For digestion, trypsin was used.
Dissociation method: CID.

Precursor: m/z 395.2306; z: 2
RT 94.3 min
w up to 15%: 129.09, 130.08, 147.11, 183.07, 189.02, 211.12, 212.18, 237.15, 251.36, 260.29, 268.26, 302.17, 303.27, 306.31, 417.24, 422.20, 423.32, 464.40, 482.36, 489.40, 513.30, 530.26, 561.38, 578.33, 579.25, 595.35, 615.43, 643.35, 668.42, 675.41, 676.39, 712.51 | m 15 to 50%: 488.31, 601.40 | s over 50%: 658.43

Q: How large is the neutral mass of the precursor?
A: (m/z − 1.00728) × 2 = 788.447 Da.

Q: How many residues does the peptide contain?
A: A total of 7 residues.

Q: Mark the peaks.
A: 488.31 y(4) | 601.40 y(5) | 658.43 y(6) | 530.26 b(5) | 643.35 b(6)

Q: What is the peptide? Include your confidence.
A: MGIDLIK (prob. 99%)

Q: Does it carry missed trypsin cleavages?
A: It has none.